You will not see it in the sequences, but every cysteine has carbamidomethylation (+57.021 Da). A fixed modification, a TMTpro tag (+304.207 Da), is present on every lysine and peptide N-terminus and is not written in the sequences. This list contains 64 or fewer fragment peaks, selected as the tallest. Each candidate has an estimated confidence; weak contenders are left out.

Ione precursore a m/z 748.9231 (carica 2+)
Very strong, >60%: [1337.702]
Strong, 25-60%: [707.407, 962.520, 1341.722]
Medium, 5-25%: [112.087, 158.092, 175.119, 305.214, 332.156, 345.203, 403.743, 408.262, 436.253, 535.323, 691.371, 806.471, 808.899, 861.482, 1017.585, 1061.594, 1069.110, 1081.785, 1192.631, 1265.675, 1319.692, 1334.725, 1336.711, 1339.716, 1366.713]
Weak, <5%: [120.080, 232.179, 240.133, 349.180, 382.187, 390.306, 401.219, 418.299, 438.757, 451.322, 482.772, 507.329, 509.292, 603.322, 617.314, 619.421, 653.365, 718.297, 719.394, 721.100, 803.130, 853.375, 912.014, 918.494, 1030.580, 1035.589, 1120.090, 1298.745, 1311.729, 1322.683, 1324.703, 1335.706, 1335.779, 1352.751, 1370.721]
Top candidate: MVTAVASALSSR - 99%
Modifications: only the fixed ones; Elemental formula: C57[13C]7H114N16[15N]2O20S; Calculated monoisotopic mass: 1495.8353 Da; Error: -2.4 ppm; Share of listed intensity explained: 35%; From protein: Hemoglobin subunit gamma-1 (HBG1, P69891); Protein's organism: Homo sapiens
Fragment annotation: 175.119 y1, 349.180 y3, 691.371 y7, 861.482 y9, 962.520 y10, 1061.594 y11, 436.253 b1, 535.323 b2, 707.407 b4, 806.471 b5, 1035.589 b8, 158.092 y1-NH3, 332.156 y3-NH3, 1017.585 b8-H2O, 408.262 a1, 507.329 a2, 112.087 imm R-NH3, 305.214 intact tag

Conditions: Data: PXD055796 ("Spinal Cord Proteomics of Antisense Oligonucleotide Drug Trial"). The origin of the sample is Homo sapiens. The sample: run type: fraction series; material: spinal cord tissue; extract: high-pH reversed-phase peptide fraction; fraction: 28. The digestion used trypsin. Instrument and fragmentation method: Orbitrap Astral, HCD.